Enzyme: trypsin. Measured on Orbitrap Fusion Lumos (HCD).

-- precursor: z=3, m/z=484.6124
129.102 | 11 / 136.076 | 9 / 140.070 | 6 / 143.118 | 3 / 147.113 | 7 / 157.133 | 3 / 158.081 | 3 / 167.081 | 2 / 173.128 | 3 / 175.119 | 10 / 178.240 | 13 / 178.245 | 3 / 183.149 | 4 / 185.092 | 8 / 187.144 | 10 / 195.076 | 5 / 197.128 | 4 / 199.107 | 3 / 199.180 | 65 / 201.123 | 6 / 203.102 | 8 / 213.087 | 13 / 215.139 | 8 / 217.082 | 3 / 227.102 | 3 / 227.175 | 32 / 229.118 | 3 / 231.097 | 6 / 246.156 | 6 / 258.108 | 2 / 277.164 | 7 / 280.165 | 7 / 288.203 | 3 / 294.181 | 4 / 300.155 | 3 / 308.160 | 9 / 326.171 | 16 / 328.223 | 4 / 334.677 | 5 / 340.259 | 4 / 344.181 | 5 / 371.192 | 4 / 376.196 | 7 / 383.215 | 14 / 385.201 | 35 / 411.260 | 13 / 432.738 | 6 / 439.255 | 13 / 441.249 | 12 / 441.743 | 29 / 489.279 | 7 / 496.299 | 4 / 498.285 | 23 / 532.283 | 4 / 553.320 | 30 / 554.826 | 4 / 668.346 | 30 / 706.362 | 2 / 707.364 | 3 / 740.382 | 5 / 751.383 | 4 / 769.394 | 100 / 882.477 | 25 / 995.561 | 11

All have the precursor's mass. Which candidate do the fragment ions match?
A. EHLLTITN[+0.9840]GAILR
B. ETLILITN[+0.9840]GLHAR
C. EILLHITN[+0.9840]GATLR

ETLILITN[+0.9840]GLHAR, choice B.

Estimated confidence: 0.99
Peak identities:
mz,ion
175.119,y1
187.144,internal TL-CO
197.128,internal TL-H2O
199.180,internal LI-CO
203.102,a2
213.087,b2-H2O
215.139,internal TL
217.082,internal TN[+0.9840]
227.175,internal LI
231.097,b2
246.156,y2
277.164,y5++
326.171,b3-H2O
328.223,internal TLI
334.677,y6++
340.259,internal LIL
344.181,b3
376.196,y7-H2O++
383.215,y3
385.201,y7++
432.738,y8-H2O++
439.255,b4-H2O
441.743,y8++
489.279,y9-H2O++
496.299,y4
498.285,y9++
553.320,y5
554.826,y10++
668.346,y6
751.383,y7-H2O
769.394,y7
882.477,y8
995.561,y9